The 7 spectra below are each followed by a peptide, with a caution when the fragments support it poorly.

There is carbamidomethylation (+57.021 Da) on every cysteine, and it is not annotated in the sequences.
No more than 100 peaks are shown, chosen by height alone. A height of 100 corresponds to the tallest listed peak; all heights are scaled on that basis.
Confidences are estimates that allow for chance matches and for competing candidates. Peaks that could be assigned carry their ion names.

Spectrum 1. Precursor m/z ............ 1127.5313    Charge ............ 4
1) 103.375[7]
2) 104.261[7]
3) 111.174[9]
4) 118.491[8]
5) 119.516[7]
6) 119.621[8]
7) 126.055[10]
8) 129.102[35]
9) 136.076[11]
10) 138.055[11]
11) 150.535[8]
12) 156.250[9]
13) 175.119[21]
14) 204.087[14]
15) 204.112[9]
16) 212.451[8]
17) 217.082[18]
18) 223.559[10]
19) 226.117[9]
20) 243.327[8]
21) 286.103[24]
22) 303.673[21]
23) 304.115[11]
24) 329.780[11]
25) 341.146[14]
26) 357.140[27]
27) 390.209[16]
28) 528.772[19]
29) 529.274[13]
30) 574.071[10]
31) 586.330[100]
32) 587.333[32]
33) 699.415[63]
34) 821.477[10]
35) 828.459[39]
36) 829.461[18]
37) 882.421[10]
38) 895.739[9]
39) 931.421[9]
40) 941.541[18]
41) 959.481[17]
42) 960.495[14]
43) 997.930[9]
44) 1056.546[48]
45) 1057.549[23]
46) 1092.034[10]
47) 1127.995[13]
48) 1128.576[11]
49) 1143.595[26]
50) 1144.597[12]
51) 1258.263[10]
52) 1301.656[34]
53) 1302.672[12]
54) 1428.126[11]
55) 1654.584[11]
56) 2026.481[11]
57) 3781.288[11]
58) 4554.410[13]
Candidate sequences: no reliable match

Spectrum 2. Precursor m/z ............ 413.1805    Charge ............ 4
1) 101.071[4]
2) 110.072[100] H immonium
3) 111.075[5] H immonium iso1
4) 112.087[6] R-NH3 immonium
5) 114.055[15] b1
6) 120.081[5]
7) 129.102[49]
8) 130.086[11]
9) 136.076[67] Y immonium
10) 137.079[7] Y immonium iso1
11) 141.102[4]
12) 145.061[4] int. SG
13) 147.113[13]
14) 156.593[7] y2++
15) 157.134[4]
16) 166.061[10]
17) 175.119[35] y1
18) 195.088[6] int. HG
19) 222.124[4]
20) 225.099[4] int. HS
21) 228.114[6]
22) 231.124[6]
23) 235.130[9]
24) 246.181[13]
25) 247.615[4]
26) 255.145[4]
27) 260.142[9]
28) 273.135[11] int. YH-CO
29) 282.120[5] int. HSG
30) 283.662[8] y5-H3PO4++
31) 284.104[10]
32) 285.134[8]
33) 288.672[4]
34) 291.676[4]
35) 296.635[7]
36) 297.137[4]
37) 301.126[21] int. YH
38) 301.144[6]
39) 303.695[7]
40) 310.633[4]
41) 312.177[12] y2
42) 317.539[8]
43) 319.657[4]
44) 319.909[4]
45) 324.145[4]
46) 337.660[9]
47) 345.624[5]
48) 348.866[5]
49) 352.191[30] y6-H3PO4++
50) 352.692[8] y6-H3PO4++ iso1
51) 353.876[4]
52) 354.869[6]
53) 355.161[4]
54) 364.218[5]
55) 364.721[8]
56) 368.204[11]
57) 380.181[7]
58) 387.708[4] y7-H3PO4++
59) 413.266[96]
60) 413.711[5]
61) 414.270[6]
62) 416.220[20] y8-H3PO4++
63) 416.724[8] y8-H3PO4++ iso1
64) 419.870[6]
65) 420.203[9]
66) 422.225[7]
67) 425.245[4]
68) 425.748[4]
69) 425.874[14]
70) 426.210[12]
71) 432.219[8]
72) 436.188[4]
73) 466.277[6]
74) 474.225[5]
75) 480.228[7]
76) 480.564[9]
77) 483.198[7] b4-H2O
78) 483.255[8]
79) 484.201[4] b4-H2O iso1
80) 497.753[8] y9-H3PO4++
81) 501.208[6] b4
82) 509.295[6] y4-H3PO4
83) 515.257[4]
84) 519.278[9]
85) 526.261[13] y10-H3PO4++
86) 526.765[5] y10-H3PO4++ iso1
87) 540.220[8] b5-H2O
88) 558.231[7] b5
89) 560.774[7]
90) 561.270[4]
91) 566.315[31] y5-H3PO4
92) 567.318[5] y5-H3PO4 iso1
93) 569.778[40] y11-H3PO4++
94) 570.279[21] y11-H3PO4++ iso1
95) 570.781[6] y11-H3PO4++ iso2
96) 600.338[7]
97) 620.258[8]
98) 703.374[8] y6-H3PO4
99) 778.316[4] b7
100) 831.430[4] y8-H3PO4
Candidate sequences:
  (ac)-AYHSGYGAHGS(ph)KHR: confident
Mods: acetylation on the N-terminus and phosphorylation on S11
Monoisotopic mass: 1648.6896 Da

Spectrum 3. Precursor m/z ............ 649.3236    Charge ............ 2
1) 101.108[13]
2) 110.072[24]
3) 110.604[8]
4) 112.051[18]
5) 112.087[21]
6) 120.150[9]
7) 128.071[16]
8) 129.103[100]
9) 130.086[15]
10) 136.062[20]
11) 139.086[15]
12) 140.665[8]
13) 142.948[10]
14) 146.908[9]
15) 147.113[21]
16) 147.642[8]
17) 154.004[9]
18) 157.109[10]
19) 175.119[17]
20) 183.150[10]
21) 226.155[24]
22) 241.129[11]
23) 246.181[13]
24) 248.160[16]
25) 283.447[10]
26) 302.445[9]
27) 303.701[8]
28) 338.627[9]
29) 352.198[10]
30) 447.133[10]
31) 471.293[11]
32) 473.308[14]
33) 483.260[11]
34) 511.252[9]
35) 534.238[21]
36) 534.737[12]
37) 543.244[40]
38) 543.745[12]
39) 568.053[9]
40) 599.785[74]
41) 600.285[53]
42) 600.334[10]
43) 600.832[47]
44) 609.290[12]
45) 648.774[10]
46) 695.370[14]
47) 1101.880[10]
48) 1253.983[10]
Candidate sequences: no reliable match

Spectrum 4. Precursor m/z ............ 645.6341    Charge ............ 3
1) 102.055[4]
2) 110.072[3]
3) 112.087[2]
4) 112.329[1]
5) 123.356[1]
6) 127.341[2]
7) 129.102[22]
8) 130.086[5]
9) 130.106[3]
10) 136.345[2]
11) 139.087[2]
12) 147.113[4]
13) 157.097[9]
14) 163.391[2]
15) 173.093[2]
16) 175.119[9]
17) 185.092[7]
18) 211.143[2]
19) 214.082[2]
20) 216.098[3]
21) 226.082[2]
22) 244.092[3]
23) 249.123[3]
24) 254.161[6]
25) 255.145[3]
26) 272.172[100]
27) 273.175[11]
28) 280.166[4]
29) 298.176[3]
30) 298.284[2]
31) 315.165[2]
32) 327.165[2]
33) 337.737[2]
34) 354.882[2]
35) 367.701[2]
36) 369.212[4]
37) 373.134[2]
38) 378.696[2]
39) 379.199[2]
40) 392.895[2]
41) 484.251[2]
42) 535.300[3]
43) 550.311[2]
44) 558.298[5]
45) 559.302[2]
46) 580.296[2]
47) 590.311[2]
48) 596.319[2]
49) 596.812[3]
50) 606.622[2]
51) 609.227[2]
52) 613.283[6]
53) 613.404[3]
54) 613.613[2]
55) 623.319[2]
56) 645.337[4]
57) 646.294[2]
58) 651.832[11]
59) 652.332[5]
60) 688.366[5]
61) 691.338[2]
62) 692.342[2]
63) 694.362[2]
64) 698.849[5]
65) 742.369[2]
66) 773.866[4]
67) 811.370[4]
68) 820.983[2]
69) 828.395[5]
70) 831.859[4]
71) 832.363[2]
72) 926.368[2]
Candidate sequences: unidentified

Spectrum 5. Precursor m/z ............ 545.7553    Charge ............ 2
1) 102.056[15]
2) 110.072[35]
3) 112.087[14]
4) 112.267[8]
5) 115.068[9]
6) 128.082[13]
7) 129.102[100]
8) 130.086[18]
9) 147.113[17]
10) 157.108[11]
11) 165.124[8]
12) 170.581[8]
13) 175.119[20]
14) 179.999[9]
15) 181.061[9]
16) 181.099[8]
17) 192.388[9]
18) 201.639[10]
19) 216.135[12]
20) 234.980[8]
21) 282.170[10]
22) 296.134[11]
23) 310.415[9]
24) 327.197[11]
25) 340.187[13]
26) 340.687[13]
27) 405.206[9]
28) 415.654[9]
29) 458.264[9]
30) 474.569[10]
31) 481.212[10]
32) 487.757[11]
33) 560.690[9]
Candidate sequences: unassigned

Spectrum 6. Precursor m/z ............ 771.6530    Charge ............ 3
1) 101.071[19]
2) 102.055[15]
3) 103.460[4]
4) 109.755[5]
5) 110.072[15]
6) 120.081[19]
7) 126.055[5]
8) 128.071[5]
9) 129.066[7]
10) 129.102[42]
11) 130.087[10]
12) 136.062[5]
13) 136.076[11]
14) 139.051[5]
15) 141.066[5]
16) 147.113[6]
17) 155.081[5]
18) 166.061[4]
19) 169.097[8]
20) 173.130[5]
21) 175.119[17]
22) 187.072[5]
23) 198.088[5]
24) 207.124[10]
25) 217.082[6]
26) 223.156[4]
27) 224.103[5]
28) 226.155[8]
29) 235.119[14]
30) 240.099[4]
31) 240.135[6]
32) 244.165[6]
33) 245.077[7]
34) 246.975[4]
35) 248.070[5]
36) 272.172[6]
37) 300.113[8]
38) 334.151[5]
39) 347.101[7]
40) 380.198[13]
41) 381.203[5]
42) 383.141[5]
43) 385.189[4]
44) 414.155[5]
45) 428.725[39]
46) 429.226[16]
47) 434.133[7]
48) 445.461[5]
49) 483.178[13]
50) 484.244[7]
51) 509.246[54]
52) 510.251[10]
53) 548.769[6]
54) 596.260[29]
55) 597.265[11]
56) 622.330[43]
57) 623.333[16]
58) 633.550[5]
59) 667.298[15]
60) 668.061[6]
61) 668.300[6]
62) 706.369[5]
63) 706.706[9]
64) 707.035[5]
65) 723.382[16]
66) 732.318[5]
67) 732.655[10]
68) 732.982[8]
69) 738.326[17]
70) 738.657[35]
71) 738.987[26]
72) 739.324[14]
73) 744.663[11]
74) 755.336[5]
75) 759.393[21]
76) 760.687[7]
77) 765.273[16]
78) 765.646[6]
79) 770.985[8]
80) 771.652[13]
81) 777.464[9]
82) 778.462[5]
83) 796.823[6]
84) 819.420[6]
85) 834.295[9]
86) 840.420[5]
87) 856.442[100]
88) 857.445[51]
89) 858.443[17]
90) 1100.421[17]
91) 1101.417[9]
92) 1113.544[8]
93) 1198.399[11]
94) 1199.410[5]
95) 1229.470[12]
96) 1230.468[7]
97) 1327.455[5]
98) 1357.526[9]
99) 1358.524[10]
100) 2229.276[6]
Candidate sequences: no reliable match

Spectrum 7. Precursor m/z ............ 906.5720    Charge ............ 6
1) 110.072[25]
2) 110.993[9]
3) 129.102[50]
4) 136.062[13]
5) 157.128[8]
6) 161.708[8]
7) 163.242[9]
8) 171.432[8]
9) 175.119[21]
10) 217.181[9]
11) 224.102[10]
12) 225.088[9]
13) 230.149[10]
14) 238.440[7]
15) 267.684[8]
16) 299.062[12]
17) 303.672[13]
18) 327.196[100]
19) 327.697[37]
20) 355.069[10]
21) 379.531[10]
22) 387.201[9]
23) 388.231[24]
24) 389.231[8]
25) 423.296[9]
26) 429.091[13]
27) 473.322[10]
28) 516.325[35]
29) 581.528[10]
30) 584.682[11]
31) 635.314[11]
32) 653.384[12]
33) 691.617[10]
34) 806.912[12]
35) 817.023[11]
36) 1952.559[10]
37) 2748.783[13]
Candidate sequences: none found

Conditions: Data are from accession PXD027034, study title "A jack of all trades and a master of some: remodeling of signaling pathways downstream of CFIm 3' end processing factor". The sample was obtained from Homo sapiens. What were the spectra measured on? Q Exactive HF.